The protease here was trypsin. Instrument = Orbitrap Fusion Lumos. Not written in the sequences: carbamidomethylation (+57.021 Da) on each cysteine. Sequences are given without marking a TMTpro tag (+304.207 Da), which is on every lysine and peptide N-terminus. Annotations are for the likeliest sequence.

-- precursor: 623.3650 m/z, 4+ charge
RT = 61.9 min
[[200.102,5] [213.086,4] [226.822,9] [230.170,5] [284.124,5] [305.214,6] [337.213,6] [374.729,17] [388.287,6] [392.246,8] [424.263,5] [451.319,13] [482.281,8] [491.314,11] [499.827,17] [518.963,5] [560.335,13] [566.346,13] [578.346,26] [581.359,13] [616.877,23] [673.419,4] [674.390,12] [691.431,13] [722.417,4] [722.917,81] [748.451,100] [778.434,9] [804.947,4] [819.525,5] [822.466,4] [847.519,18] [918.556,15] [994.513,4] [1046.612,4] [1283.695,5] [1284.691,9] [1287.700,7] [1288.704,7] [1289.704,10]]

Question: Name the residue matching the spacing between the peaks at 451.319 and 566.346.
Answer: It works out to 115.027, which fits aspartate (D) (residue mass 115.027).

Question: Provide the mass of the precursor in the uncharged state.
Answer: 2489.431 Da, from (m/z − 1.00728) × 4.

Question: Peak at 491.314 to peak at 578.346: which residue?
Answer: The interval measures 87.032 and matches serine (S), residue mass 87.032.

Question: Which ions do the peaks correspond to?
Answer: 748.451: b5, 722.917: y7(2+), 578.346: b3, 616.877: y5(2+), 847.519: b6, 499.827: y3(2+), 918.556: b7, 451.319: y1, 560.335: b3-18, 691.431: b4, 566.346: y2, 581.359: y4(2+), 674.390: y6(2+), 491.314: b2, 778.434: y8-17(2+), 392.246: b1, 482.281: y7(3+), 305.214: tag ion, 819.525: a6, 284.124: internal PDA, 200.102: internal AQ, 213.086: internal PD, 1046.612: b8, 822.466: y9(2+), 994.513: internal PDAYKD, 673.419: b4-18

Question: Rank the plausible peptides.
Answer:
- SVSLGVAQPDAYKDK | confident, 99%

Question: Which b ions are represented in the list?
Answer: b1, b2, b3, b4, b5, b6, b7 and b8.

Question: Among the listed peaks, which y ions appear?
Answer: y1, y2, y3, y4, y5, y6, y7 and y9.